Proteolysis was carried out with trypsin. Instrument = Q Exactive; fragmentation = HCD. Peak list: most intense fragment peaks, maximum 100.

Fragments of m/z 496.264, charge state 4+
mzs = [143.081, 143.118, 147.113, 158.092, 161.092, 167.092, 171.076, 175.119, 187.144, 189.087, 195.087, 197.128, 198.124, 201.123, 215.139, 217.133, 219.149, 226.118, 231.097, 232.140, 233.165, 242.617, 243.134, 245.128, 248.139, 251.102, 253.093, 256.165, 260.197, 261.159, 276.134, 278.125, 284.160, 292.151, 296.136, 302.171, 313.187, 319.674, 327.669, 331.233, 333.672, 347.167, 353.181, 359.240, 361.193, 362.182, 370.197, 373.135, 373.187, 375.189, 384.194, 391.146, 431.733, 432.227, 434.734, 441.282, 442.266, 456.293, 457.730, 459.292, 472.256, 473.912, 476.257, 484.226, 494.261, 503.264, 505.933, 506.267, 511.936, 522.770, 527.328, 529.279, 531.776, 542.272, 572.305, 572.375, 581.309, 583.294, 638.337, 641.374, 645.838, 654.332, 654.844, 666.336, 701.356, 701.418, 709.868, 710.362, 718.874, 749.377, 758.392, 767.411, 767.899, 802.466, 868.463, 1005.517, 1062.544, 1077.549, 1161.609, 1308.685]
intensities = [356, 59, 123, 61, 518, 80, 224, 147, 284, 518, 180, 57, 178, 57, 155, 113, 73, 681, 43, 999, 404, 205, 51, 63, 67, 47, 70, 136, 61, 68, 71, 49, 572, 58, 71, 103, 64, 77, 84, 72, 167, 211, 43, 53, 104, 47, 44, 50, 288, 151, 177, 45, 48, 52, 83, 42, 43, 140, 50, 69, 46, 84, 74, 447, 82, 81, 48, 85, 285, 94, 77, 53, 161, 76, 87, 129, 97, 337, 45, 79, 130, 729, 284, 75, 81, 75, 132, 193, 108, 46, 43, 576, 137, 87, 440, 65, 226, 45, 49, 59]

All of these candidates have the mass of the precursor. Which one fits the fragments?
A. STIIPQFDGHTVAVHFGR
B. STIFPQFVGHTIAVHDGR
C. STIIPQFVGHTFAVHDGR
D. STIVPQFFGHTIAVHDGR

Answer: B

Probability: 0.99
Ion assignments:
ion	m/z
y_1-NH3	158.092
a_2	161.092
int GH-CO	167.092
b_2-H2O	171.076
y_1	175.119
int TI-CO	187.144
b_2	189.087
int GH	195.087
int TI-H2O	197.128
int PQ-CO	198.124
int TI	215.139
int FP-CO	217.133
int PQ	226.118
y_2	232.140
int IF-CO	233.165
y_4++	242.617
int FP	245.128
int QF-CO	248.139
int HD	253.093
int IF	261.159
int QF	276.134
int GHT-H2O	278.125
b_3-H2O	284.160
y_5++	292.151
int GHT	296.136
b_3	302.171
y_6++	327.669
y_3	347.167
int FPQ	373.187
int QFVG	432.227
y_8++	434.734
int PQFV	472.256
y_4	484.226
y_9-H2O++	494.261
y_9++	503.264
y_14+++	511.936
y_10-H2O++	522.770
int PQFVG	529.279
y_10++	531.776
y_11-H2O++	572.305
y_11++	581.309
y_5	583.294
y_12-H2O++	645.838
y_6	654.332
y_12++	654.844
int PQFVGH	666.336
y_13-H2O++	709.868
y_13-NH3++	710.362
y_13++	718.874
y_14-H2O++	758.392
y_7	767.411
y_8	868.463
y_9	1005.517
y_10	1062.544
y_11	1161.609
y_12	1308.685